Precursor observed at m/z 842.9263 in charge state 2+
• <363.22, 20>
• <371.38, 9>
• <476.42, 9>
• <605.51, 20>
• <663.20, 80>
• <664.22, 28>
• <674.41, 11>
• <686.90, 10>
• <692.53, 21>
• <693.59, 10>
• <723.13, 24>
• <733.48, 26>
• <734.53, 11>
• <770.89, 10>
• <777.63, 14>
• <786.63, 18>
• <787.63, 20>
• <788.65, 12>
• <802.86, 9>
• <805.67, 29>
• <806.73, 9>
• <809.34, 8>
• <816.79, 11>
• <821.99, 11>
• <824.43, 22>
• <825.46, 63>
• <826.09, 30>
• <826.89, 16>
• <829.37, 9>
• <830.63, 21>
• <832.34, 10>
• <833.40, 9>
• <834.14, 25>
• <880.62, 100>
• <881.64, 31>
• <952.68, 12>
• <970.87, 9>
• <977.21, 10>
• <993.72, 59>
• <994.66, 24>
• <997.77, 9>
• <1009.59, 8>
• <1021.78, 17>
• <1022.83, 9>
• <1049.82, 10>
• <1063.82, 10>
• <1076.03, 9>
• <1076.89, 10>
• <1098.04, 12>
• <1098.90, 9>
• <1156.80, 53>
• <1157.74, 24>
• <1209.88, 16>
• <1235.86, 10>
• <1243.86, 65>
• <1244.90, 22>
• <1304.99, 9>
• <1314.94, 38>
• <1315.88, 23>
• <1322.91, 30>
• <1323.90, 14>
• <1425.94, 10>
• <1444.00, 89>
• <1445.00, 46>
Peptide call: IQEASYIFQELSEK, probability 99%
PTMs: none
Formula: C76H117N17O26
Monoisotopic mass: 1683.8356 Da
Error: +1.5 ppm
Share of listed intensity explained: 62%
Precursor neutral mass: 1683.838 Da
Residues whose order the peaks leave open: S12-K14
Assignments:
371.38,b3
476.42,y4
605.51,y5
692.53,b6
693.59,b6 iso1
733.48,y6
734.53,y6 iso1
777.63,a7 or y13-H2O^2
786.63,y13^2
787.63,b7-H2O
788.65,b7-H2O iso1
805.67,b7
806.73,b7 iso1
834.14,p-H2O^2
880.62,y7
881.64,y7 iso1
952.68,b8
993.72,y8
994.66,y8 iso1
1156.80,y9
1157.74,y9 iso1
1209.88,b10
1243.86,y10
1244.90,y10 iso1
1314.94,y11
1315.88,y11 iso1
1322.91,b11
1323.90,b11 iso1
1425.94,y12-H2O
1444.00,y12
1445.00,y12 iso1

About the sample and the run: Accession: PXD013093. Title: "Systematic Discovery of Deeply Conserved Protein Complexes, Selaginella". The sample was prepared from Selaginella moellendorffii. Sample conditions: run type: fraction series; material: green tissue; extract: native protein extract, size exclusion chromatography; fraction: SEC fraction 05. Digested with trypsin. Spectra from Orbitrap Fusion Lumos. Fragment m/z values are accurate only to about 0.5.